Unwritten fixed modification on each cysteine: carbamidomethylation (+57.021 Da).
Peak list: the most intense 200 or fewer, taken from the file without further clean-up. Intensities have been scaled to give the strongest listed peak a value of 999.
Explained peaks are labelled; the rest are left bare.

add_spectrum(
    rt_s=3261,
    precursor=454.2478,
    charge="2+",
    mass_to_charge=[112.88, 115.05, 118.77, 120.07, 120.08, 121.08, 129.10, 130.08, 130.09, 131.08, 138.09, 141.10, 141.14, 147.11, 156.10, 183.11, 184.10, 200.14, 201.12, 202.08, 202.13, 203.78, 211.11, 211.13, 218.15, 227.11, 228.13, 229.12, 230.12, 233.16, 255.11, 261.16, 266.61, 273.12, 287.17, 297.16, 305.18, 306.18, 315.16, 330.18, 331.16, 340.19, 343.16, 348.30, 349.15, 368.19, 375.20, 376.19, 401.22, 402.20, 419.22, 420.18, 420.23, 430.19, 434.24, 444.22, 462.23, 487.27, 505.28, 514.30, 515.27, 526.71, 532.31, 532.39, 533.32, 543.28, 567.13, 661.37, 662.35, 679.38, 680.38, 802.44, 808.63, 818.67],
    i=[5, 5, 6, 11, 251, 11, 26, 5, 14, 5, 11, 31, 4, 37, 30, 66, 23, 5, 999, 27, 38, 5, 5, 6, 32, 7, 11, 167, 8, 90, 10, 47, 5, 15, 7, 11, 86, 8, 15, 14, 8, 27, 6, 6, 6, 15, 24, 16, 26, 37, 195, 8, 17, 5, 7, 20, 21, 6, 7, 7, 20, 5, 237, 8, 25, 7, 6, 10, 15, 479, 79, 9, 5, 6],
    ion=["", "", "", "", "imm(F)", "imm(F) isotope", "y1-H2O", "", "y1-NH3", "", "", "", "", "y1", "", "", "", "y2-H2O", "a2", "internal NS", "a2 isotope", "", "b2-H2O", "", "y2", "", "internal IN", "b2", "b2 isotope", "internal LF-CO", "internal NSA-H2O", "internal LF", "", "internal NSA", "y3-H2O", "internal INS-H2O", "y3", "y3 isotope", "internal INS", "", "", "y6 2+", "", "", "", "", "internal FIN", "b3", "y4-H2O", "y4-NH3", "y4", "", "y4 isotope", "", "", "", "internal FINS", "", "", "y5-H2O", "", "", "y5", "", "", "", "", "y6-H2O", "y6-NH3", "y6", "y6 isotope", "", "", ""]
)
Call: DLFINSAK
How sure: confident
Competing matches: -
PTMs: none
Theoretical neutral mass: 906.4811 Da
Mass error: -0.0 ppm
Explained intensity: 88%
Bonds covered: 6 of 7
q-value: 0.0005
Measured neutral mass: 906.481 Da

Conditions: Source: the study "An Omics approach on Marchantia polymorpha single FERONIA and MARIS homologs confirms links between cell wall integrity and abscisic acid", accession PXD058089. In terms of species, the sample is from Marchantia polymorpha. The sample: run type: fraction series; material: thallus with rhizoids; pooled conditions: Tak-1, Tak-2, Mpfer-1, Mpmri-1; extract: strong cation exchange fractionation; fraction: SCX fraction 5. The protease used was trypsin. Mass spectrometer: Q Exactive Plus. Fragmentation method: HCD.